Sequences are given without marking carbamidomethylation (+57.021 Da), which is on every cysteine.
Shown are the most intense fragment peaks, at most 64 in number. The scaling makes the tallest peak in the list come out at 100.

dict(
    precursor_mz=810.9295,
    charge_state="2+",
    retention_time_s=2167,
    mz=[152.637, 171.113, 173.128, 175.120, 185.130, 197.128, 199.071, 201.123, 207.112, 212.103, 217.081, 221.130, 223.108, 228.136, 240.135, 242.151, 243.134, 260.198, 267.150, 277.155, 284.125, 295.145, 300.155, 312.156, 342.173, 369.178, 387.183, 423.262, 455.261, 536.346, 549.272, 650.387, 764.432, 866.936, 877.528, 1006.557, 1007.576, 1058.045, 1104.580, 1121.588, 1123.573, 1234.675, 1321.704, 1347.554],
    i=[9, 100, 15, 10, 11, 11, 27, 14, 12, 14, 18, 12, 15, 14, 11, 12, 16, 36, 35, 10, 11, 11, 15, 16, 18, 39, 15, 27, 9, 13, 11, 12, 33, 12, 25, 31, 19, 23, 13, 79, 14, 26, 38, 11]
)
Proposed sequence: GLESIDELNNLYLK
Confidence: 99%
Could also be: none found
Elemental formula: C72H117N17O25 | Calculated mass: 1619.8407 Da | Precursor error: +2.3 ppm | Intensity explained: 67% | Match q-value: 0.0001
Ions assigned:
b2 171.113
y9 1121.588
b4-18 369.178
y11 1321.704
y2 260.198
y6 764.432
y8 1006.557
y3 423.262
ES-18 internal 199.071
y10 1234.675
y7 877.528
ES internal 217.081
LE internal 243.134
b4 387.183
b3 300.155
SI-28 internal 173.128
LN internal 228.136
SI internal 201.123
y4 536.346
y5 650.387
LY internal 277.155
LNNL internal 455.261

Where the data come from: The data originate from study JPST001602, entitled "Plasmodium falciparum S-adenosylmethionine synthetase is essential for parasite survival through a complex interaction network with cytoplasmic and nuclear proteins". Experimental condition: organism: Plasmodium falciparum; strain: NF54; extract: streptavidin pull-down of biotinylated proteins; method: nanoLC-MS/MS Orbitrap Exploris 480 DDA positive mode. The protease here was trypsin. Note that fragmentation was by HCD.